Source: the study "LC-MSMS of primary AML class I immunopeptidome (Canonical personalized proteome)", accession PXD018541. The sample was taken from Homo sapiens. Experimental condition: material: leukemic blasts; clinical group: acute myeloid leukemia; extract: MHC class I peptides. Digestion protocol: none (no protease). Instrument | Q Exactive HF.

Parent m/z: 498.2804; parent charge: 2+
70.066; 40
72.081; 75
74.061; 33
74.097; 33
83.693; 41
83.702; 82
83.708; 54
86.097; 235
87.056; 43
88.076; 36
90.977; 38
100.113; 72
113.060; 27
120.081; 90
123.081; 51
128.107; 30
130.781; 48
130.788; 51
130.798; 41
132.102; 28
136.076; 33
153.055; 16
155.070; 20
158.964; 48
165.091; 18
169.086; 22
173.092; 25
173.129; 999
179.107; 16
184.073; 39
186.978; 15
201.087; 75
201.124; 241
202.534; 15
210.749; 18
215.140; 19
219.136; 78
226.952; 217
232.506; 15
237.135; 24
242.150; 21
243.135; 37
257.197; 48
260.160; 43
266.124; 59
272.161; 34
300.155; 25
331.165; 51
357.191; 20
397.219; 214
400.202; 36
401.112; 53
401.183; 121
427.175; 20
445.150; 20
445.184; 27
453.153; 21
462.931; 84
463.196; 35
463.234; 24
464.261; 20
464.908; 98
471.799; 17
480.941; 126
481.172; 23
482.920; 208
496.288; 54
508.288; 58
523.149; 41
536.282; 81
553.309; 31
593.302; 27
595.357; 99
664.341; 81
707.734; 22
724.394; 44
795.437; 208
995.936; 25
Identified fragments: {"132.10": "y1 +L", "260.16": "y2 +Q", "397.22": "y3 +H", "496.29": "y4 +V", "595.36": "y5 +V", "724.39": "y6 +E", "795.44": "y7 +A", "201.12": "b2 +SI", "272.16": "b3 +A", "242.15": "y2-H2O", "243.14": "y2-NH3", "173.13": "a2", "173.09": "internal AE-CO", "201.09": "internal AE", "237.14": "internal VH", "266.12": "internal HQ", "300.16": "internal AEV", "464.26": "internal VVHQ", "72.08": "immonium V", "86.10": "immonium L/I"}
Peptide: SIAEVVHQL, 99%
Monoisotopic mass: 994.5447 Da | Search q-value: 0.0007 | Taxon: Homo sapiens | Stretches of unproven order: S1-I2